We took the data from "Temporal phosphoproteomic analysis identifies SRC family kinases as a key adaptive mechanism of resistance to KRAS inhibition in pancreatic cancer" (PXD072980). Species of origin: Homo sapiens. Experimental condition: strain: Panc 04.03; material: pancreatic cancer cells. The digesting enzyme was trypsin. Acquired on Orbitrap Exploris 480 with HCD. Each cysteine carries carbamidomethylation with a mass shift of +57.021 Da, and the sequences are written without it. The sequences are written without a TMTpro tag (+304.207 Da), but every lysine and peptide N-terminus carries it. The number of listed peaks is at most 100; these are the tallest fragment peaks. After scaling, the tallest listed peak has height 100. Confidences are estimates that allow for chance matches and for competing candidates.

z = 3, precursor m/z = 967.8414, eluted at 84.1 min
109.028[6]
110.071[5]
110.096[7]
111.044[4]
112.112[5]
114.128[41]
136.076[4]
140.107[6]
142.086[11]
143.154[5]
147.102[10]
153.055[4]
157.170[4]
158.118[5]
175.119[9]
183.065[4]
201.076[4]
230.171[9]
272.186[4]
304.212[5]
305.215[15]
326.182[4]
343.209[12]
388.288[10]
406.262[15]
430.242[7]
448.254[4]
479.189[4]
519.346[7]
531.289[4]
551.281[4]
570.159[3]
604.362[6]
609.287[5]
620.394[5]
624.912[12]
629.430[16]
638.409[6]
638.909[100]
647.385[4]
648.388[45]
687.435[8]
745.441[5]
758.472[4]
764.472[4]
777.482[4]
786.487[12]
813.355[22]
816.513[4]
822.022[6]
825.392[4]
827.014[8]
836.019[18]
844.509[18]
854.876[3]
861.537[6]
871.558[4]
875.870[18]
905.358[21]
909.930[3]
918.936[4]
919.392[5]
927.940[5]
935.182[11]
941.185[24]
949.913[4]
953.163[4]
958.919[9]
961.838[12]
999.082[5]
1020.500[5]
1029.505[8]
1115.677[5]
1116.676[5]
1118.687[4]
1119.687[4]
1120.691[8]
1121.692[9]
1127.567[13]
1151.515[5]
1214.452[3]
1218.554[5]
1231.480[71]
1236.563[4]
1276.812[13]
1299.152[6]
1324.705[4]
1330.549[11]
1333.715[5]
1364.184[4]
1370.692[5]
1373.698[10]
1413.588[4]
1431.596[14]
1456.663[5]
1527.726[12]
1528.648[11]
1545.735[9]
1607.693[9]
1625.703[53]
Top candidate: TLEPVKPPTVPNDY(ph)MTSPAR, firm
Modified residues: phosphorylation on Y14; Molecular formula: C114[13C]14H208N27[15N]4O40PS; Calculated mass: 2900.5004 Da; Precursor error: +0.7 ppm; Share of listed intensity explained: 60%; Cleavages seen: 15 of 19; Precursor neutral mass: 2900.502 Da; Stretches of unproven order: P11-D13, Y14-M15, P18-A19
Annotation:
136.076  Imm-Y
175.119  y1
305.215  whole tag
326.182  y3-NH3
343.209  y3
406.262  b1
430.242  y4
519.346  b2
531.289  y5
570.159  int PNDY(ph)
620.394  a3
629.430  int PVK
638.909  b6^2
648.388  b3
687.435  b7^2
745.441  b4
758.472  int EPVK
777.482  b9-H2O^2
786.487  b9^2
813.355  y14^2
816.513  a5
827.014  b10-H2O^2
836.019  b10^2
844.509  b5
905.358  y7
935.182  precursor-H3PO4^3
961.838  precursor-H2O^3
999.082  b13^2
1020.500  y15-H2O^2
1029.505  y15^2
1127.567  y17^2
1214.452  y10-NH3
1231.480  y10
1276.812  b6
1330.549  y11
1413.588  y12-H2O
1431.596  y12
1528.648  y13
1607.693  y14-H2O
1625.703  y14